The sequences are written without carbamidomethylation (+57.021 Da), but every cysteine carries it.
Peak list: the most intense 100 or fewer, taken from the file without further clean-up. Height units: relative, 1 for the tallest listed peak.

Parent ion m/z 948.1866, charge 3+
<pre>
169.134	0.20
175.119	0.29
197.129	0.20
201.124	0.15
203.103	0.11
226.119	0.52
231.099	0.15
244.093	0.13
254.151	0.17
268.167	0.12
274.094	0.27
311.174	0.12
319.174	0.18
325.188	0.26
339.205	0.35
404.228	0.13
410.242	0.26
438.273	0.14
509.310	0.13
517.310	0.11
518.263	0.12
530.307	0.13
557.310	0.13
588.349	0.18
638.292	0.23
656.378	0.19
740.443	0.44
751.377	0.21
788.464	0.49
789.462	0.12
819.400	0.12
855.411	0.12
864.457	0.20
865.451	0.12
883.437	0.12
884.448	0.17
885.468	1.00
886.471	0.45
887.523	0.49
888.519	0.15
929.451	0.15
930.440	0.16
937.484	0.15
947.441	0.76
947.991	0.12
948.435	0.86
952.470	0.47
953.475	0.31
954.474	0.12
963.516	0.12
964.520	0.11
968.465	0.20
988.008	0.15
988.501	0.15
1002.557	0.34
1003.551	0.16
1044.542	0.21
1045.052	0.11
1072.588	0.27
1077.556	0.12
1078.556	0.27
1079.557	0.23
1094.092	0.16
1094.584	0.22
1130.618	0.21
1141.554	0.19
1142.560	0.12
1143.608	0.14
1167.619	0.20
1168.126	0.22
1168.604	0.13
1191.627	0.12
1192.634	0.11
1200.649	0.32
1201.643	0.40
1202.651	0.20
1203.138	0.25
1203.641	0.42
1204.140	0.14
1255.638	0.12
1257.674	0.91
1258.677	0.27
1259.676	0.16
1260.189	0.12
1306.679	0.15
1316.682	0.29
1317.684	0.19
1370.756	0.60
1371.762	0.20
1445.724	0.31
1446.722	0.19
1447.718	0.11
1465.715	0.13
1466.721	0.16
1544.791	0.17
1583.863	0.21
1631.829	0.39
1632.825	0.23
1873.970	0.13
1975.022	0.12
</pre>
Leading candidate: VPQIAFVITGGKSVEDAQDVSLALTQR (confidence 0.99)
Elemental formula: C125H208N34O41 | Theoretical neutral mass: 2841.5236 Da | Mass error: +5.0 ppm | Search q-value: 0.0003 | Protein's organism: Homo sapiens | Measured neutral mass: 2841.538 Da | Residues the ladder does not order: V1-P2, G10-K12, S21-L22, T25-Q26
Identified fragments: a2 = 169.134, y1 = 175.119, b2 = 197.129, b3 = 325.188, int. PQI = 339.205, y3 = 404.228, int. PQIA = 410.242, b4 = 438.273, b5 = 509.310, y4 = 517.310, int. PQIAF = 557.310, y5 = 588.349, b6 = 656.378, y7 = 788.464, y7 isotope = 789.462, y8 = 887.523, y8 isotope = 888.519, y18²⁺ = 937.484, y19²⁺ = 988.008, y19²⁺ isotope = 988.501, y9 = 1002.557, y9 isotope = 1003.551, y20²⁺ = 1044.542, y20²⁺ isotope = 1045.052, y21²⁺ = 1094.092, y10 = 1130.618, y22²⁺ = 1167.619, y22²⁺ isotope = 1168.126, y11 = 1201.643, y11 isotope = 1202.651, y23²⁺ = 1203.138, y23²⁺ isotope = 1203.641, y23²⁺ 2nd isotope = 1204.140, y12 = 1316.682, y12 isotope = 1317.684, y13 = 1445.724, y13 isotope = 1446.722, y13 2nd isotope = 1447.718, y14 = 1544.791, y15 = 1631.829, y15 isotope = 1632.825, y18 = 1873.970, y19 = 1975.022

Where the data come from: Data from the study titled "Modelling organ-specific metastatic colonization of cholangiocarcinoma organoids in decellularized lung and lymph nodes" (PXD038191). The biological source of the sample is Homo sapiens. Decellularized scaffolds homogenized, reduced, alkylated, PNGase F and trypsin digested, C18 stage-tip desalted; nanoLC 90 min gradient, Orbitrap Fusion Lumos, HCD data-dependent acquisition, label-free. The sample: material: decellularized lung tissue. Digest: trypsin. Setup: Orbitrap Fusion Lumos, HCD.